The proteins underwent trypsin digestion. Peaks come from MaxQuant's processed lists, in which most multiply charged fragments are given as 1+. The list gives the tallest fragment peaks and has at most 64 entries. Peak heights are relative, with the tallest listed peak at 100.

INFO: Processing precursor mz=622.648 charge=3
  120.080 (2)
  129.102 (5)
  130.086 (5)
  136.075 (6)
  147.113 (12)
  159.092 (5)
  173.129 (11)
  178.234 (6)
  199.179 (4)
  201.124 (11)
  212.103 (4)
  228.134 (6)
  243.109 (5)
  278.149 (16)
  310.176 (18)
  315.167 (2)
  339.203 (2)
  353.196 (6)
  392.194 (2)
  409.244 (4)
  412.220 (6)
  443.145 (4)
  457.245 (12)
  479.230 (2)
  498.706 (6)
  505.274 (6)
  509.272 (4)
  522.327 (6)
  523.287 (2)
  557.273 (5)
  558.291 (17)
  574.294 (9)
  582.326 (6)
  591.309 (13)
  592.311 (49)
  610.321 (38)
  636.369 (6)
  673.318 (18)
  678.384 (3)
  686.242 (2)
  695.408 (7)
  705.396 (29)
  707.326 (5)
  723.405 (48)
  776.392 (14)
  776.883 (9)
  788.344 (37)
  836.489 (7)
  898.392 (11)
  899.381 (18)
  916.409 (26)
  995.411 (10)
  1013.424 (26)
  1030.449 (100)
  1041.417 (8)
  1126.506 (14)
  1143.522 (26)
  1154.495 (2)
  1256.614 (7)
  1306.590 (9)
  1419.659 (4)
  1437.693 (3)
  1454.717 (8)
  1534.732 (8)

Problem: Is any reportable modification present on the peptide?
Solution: The answer is no.

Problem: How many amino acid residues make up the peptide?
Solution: The peptide has 17 residues.

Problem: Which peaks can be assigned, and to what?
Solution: 120.080 = F immonium, 129.102 = y1-H2O, 130.086 = y1-NH3, 136.075 = Y immonium, 147.113 = y1, 173.129 = a2, 201.124 = b2, 212.103 = internal GGP, 228.134 = internal IN, 243.109 = internal NQ, 310.176 = y2, 315.167 = b4, 409.244 = internal PPTL, 412.220 = b5, 457.245 = y3, 509.272 = b6, 522.327 = internal PPTLI, 558.291 = y4, 582.326 = a7, 592.311 = b7-H2O, 610.321 = b7, 636.369 = internal PPTLIN, 673.318 = y5, 695.408 = a8, 705.396 = b8-H2O, 723.405 = b8, 776.392 = y13 2+, 788.344 = y6, 836.489 = b9, 898.392 = y7-H2O, 899.381 = y7-NH3, 916.409 = y7, 1013.424 = y8-NH3, 1030.449 = y8, 1126.506 = y9-NH3, 1143.522 = y9, 1256.614 = y10, 1437.693 = y12-NH3, 1454.717 = y12, 1534.732 = y13-NH3

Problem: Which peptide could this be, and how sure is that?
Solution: LSGGPPTLINQDDTFYK, 99%

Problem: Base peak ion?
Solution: At m/z 1030.449: y8, corresponding to the last 8 residues (NQDDTFYK), charge 1+.

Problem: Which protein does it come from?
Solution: Uncharacterized protein LOC113505476 (LOC113505476, A0A7E5WT75, Trichoplusia ni), residues 42 to 58.

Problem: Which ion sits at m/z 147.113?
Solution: The peak at m/z 147.113 belongs to y1, i.e. the last residue (K), charge 1+.

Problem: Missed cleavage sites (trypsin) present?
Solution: No.